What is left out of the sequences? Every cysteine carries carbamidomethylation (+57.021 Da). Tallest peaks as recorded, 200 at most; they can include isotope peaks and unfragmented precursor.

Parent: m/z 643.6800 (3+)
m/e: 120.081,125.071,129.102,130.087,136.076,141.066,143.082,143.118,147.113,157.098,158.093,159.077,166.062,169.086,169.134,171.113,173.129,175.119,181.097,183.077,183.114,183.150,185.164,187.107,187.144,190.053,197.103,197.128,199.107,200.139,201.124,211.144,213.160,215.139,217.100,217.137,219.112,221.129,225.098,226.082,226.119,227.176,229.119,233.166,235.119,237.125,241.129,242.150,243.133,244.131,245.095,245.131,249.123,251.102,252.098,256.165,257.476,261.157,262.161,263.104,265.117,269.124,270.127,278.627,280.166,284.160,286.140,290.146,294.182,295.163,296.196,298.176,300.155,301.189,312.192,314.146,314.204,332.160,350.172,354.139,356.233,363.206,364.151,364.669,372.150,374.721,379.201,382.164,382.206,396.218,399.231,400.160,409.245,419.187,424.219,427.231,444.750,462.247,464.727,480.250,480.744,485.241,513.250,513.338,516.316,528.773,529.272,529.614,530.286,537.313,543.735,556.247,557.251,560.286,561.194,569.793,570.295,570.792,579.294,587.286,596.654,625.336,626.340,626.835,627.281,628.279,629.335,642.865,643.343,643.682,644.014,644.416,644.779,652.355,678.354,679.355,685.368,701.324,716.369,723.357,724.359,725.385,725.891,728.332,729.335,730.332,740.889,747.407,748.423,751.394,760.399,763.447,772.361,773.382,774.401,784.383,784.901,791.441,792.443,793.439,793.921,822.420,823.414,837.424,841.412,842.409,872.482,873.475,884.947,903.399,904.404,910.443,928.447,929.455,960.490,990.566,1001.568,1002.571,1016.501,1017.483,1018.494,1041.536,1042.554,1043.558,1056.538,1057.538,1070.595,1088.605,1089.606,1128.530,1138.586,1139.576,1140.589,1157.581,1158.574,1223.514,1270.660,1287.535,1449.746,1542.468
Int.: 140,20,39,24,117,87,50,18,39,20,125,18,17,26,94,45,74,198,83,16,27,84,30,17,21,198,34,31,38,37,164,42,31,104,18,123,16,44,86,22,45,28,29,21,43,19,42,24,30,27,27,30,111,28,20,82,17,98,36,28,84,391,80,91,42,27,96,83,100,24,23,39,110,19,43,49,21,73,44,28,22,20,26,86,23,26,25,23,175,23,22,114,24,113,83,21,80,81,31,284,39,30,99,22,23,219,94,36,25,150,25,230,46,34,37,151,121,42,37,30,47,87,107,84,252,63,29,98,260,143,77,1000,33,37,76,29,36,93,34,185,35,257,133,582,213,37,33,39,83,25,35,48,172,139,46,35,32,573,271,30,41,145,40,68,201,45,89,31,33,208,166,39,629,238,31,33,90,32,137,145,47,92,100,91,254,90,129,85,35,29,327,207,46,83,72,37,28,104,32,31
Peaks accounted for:
| m/z | ion |
|---|---|
| 175.119 | y1 |
| 290.146 | y2 |
| 419.187 | y3 |
| 556.247 | y4 |
| 278.627 | y4++ |
| 627.281 | y5 |
| 314.146 | y5++ |
| 728.332 | y6 |
| 364.669 | y6++ |
| 841.412 | y7 |
| 928.447 | y8 |
| 464.727 | y8++ |
| 1041.536 | y9 |
| 1138.586 | y10 |
| 569.793 | y10++ |
| 626.340 | y11++ |
| 1449.746 | y13 |
| 725.385 | y13++ |
| 793.921 | y14++ |
| 529.614 | y14+++ |
| 837.424 | y15++ |
| 143.082 | b1 |
| 256.165 | b2 |
| 480.250 | b4 |
| 678.354 | b6 |
| 791.441 | b7 |
| 396.218 | b7++ |
| 444.750 | b8++ |
| 1001.568 | b9 |
| 1088.605 | b10 |
| 158.093 | y1-NH3 |
| 910.443 | y8-H2O |
| 784.901 | y14-H2O++ |
| 462.247 | b4-H2O |
| 1070.595 | b10-H2O |
| 763.447 | a7 |
| 171.113 | int. PT-CO |
| 173.129 | int. IS-CO |
| 181.097 | int. PT-H2O |
| 183.114 | int. IS-H2O |
| 183.150 | int. LP-CO |
| 187.144 | int. TL-CO |
| 197.103 | int. SH-CO |
| 197.128 | int. TL-H2O |
| 199.107 | int. PT |
| 201.124 | int. IS |
| 211.144 | int. LP |
| 215.139 | int. TL |
| 225.098 | int. SH |
| 235.119 | int. HP |
| 280.166 | int. PIS-H2O |
| 294.182 | int. PTL-H2O |
| 298.176 | int. PIS |
| 312.192 | int. PTL |
| 409.245 | int. PTLP |
| 557.251 | y4 13C |
| 570.295 | y10++ 13C |
| 570.792 | y10++ 13C2 |
| 628.279 | y5 13C |
| 679.355 | b6 13C |
| 725.891 | y13++ 13C |
| 729.335 | y6 13C |
| 730.332 | y6 13C2 |
| 792.443 | b7 13C |
| 793.439 | b7 13C2 |
| 842.409 | y7 13C |
| 929.455 | y8 13C |
| 1002.571 | b9 13C |
| 1089.606 | b10 13C |
Possible identities:
1. [Carbamyl]-VISHPTLPISITAHEDR, probability 99%
Molecular formula: C84H137N25O27; Monoisotopic mass: 1928.0116 Da; Precursor mass error: +3.4 ppm; Matched intensity: 45%; Protein: Striatin (STRN, O43815); Protein's organism: Homo sapiens; Precursor neutral mass: 1928.018 Da; Order taken from the database: P5-T6

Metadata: The sample was obtained from Homo sapiens. The sample: run type: fraction series; strain: HEK293; material: cells; fraction: 12. The peptides result from digestion with trypsin. Fragmentation | HCD.